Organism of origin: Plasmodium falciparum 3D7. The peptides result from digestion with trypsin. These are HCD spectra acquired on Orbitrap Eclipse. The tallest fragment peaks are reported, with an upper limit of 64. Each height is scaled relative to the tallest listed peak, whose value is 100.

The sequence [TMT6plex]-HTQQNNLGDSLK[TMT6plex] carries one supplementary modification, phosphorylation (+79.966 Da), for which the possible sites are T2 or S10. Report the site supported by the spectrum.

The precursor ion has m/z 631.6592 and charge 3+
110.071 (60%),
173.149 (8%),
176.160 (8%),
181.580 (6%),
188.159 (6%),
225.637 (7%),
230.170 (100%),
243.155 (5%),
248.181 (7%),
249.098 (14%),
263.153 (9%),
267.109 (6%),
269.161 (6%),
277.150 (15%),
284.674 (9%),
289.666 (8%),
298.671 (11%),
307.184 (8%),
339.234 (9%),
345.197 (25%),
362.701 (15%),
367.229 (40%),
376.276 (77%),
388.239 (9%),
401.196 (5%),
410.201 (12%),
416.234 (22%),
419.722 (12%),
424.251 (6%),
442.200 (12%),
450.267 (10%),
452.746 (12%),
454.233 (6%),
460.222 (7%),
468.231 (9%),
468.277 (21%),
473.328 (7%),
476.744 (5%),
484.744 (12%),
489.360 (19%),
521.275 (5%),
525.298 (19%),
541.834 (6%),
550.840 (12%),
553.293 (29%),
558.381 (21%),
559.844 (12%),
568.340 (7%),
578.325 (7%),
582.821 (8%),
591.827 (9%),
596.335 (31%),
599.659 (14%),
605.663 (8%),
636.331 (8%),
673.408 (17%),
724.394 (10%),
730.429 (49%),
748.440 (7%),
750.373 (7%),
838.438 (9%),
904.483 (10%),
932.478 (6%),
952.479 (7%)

Answer: S10 ([TMT6plex]-HTQQNNLGDS[Phospho]LK[TMT6plex]). The site that agrees with b4 2+ at 362.701, b2 at 468.277 and b3 at 596.335 is S10 and not T2.

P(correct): 99%
Fragment ions:
  376.276 y1
  489.360 y2
  367.229 b1
  468.277 b2
  596.335 b3
  298.671 b3 2+
  724.394 b4
  362.701 b4 2+
  838.438 b5
  419.722 b5 2+
  952.479 b6
  476.744 b6 2+
  558.381 y3-H3PO4
  673.408 y4-H3PO4
  730.429 y5-H3PO4
  450.267 b2-H2O
  225.637 b2-H2O 2+
  578.325 b3-H2O
  289.666 b3-H2O 2+
  468.231 b6-NH3 2+
  339.234 a1
  568.340 a3
  110.071 H immonium
  230.170 intact tag